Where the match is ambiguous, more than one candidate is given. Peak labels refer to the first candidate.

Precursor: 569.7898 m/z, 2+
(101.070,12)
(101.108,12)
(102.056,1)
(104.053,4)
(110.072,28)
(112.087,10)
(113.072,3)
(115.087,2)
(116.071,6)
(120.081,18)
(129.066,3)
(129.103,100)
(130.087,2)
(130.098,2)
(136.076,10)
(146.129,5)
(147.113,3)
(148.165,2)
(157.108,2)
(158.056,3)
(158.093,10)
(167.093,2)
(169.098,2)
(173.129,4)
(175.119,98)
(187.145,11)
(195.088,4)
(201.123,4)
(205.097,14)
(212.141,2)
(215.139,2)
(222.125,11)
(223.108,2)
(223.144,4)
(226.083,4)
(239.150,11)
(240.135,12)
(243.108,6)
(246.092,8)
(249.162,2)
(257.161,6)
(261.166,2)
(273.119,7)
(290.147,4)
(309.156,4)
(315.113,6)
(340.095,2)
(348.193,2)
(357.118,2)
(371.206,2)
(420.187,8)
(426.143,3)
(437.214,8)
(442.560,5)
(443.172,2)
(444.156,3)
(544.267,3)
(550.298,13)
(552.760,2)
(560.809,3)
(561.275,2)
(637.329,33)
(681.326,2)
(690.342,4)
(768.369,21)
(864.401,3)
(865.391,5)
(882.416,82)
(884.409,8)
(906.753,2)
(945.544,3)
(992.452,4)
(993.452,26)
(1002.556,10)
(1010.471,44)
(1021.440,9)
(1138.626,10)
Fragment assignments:
* 101.070 = immonium Q
* 101.108 = a1+
* 104.053 = immonium M
* 112.087 = immonium R-NH3
* 120.081 = immonium F
* 157.108 = y1-H2O+
* 158.093 = y1-NH3+
* 173.129 = int(SL-CO)
* 175.119 = y1+
* 201.123 = int(SL)
* 239.150 = b2-H2O+
* 240.135 = b2-NH3+
* 243.108 = b4-NH3++
* 246.092 = int(NM)
* 257.161 = b2+
* 273.119 = y2-NH3+
* 290.147 = y2+
* 348.193 = int(SLF)
* 371.206 = b3+
* 420.187 = y3-NH3+
* 437.214 = y3+
* 550.298 = y4+
* 561.275 = precursor-NH3++
* 637.329 = y5+
* 768.369 = y6+
* 864.401 = y7-H2O+
* 865.391 = y7-NH3+
* 882.416 = y7+
* 992.452 = y8-H2O+
* 993.452 = y8-NH3+
* 1010.471 = y8+
Candidate: KQNMSLFDR
Conf.: 99%
Other candidates: none
Precursor error: +4.4 ppm
Matched intensity: 61%
Precursor neutral mass: 1137.565 Da

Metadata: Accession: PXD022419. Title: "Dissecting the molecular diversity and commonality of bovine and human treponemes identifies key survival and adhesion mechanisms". Recorded for this sample: material: cell pellet. Protein digestion was performed with trypsin. Measured on Q Exactive.